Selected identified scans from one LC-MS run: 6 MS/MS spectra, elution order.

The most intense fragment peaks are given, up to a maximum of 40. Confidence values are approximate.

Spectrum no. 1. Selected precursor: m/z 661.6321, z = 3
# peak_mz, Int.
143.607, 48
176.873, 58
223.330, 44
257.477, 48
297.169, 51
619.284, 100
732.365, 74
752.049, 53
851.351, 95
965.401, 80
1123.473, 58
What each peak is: y8 = 851.351 | y9 +N = 965.401 | y11 +SA = 1123.473 | b5 = 619.284 | b6 +L = 732.365
Hits:
#1 M[Oxidation]RDLSLQSANGSNSDSER, strong, 90%
Intensity explained: 57%
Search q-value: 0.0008
Observed mass: 1981.874 Da
Residues whose order the peaks leave open: M1-S5, S8-A9, G11-R18

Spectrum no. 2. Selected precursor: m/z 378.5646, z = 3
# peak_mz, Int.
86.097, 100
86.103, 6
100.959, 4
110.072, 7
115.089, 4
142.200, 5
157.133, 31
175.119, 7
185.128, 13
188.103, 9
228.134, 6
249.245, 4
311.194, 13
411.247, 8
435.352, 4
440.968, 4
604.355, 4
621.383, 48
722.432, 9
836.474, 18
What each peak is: y1 +R = 175.119 | y3 +HV = 411.247 | y5 +PL = 621.383 | y5++ = 311.194 | y6 +T = 722.432 | y7 +N = 836.474 | b2 +IA = 185.128 | y5-NH3 = 604.355 | a2 = 157.133 | internal IN = 228.134 | Imm-L/I = 86.097 | Imm-H = 110.072
Hits:
#1 IAINTPLHVR, very strong, 99%
Intensity explained: 87%
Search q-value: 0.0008
Observed mass: 1132.672 Da
Residues whose order the peaks leave open: I1-A2, P6-L7, H8-V9

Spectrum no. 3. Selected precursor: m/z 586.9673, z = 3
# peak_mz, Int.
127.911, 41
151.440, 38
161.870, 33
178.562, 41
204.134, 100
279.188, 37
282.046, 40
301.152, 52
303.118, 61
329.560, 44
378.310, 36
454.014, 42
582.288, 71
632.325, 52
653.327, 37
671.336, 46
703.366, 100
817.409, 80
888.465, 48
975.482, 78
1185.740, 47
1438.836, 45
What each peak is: y2 +GK = 204.134 | y6 = 632.325 | y7 +A = 703.366 | y8 +N = 817.409 | y10 +SA = 975.482 | b7 = 671.336 | b6-H2O = 582.288 | b7-H2O = 653.327 | internal TAQ = 301.152
Hits:
#1 ETAQVAALSANADEAIGK, strong, 90%
Intensity explained: 53%
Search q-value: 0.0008
Observed mass: 1757.880 Da
Residues whose order the peaks leave open: E1-A7, S9-A10, D13-I16, G17-K18

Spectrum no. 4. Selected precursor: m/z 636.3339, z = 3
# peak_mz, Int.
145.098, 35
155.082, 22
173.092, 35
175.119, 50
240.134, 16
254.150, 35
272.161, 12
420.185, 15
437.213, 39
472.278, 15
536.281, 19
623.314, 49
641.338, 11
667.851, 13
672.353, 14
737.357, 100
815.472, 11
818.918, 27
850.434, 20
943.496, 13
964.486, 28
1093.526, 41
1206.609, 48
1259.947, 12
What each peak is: y1 +R = 175.119 | y3 +FD = 437.213 | y4 +V = 536.281 | y5 +S = 623.314 | y6 +N = 737.357 | y7 +I = 850.434 | y8 +N = 964.486 | y9 +E = 1093.526 | y10 +L = 1206.609 | y11++ +K = 667.851 | b2 +AT = 173.092 | b3 +V = 272.161 | y3-NH3 = 420.185 | b2-H2O = 155.082 | b3-H2O = 254.150 | a2 = 145.098 | internal TEKL = 472.278
Hits:
#1 ATVATEKLENINSVFDR, very strong, 99%
Intensity explained: 85%
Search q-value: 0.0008
Observed mass: 1905.980 Da
Residues whose order the peaks leave open: A1-T2, A4-E6, F15-D16

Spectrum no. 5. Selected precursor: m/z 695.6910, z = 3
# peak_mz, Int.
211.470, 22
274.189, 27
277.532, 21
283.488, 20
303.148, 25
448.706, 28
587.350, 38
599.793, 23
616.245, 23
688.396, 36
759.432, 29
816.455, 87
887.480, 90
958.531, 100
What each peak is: y2 +VR = 274.189 | y5 +LAE = 587.350 | y6 +T = 688.396 | y7 +A = 759.432 | y8 +G = 816.455 | y9 +A = 887.480 | y10 +A = 958.531
Hits:
#1 QGADDAGVTVNVAAGATLAEVR, strong, 90%
Intensity explained: 71%
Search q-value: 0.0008
Observed mass: 2084.051 Da
Residues whose order the peaks leave open: Q1-V12, L18-E20, V21-R22

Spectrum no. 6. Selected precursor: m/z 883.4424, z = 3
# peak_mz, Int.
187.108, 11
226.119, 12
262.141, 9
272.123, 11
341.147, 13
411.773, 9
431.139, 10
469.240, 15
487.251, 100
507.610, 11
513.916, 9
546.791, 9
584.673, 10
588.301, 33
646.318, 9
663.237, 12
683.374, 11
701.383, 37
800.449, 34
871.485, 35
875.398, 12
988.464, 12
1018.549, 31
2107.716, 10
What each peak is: y2 +DK = 262.141 | y4 +PQ = 487.251 | y5 +T = 588.301 | y6 +L = 701.383 | y7 +V = 800.449 | y8 +A = 871.485 | y9 +F = 1018.549 | b3 +VDG = 272.123 | y4-H2O = 469.240 | y6-H2O = 683.374 | a2 = 187.108 | internal PQ = 226.119 | internal PQD = 341.147 | internal DGEE = 431.139
Hits:
#1 VDGEELLVM[Oxidation]REDDIFAVLTPQDK, strong, 90%
Intensity explained: 78%
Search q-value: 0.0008
Observed mass: 2647.305 Da
Residues whose order the peaks leave open: V1-G3, E4-I14, P20-Q21, D22-K23

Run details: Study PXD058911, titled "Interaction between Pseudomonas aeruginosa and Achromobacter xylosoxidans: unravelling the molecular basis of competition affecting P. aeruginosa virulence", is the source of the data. Organisms in this study: Pseudomonas aeruginosa and Achromobacter xylosoxidans. Proteins were run briefly into SDS-PAGE, excised as a single band, trypsin-digested, and the peptides analysed label-free by LC-MS/MS on a Q Exactive HF. Proteins were proteolysed with trypsin. The mass spectrometer used for acquisition was Q Exactive HF.